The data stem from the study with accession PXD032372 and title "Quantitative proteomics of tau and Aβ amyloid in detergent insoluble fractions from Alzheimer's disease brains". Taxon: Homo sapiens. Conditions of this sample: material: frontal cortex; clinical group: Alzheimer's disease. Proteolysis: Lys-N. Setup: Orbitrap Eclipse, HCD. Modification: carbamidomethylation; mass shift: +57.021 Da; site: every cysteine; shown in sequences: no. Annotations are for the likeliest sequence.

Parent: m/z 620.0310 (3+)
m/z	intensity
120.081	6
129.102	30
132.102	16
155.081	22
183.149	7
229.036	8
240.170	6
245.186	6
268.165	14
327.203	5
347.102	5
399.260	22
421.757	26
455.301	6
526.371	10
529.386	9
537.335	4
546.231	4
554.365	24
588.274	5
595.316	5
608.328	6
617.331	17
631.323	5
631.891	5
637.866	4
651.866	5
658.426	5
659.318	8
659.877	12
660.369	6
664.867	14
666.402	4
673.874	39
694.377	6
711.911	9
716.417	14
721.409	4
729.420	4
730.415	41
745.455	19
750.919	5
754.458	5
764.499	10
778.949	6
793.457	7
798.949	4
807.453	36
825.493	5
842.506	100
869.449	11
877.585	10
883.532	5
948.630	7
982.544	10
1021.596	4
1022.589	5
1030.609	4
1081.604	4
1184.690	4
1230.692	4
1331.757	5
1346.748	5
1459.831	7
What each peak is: y1 +L = 132.102 | y2 +L = 245.186 | y4 +PG = 399.260 | b11(2+) = 617.331 | b12 +L = 1346.748 | b12(2+) = 673.874 | b13 +L = 1459.831 | b13(2+) = 730.415 | b14(2+) +P = 778.949 | b15(2+) +G = 807.453 | b11-18(2+) = 608.328 | b12-18(2+) = 664.867 | b13-18(2+) = 721.409 | b15-17(2+) = 798.949 | int. LPG = 268.165 | F immonium = 120.081
Proposed peptide: KTAEFQVARTTLLPGLL
Assignment confidence: 0.90
Mods: none; Formula: C85H144N22O24; Calculated mass: 1857.0724 Da; Precursor mass error: -0.7 ppm; Share of listed intensity explained: 33%; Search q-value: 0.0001; Source protein: Phenylalanine--tRNA ligase beta subunit (FARSB, Q9NSD9); Residues: 443-459; Observed mass: 1857.071 Da
Probably co-isolated: KVNIVPLIAKADCLVPSEIRKL (4+), giving b4 = 455.301 | b5 = 554.365 | y5 = 658.426 | y6 = 745.455 | b7 = 764.499 | y7 = 842.506 | b8 = 877.585 | b9 = 948.630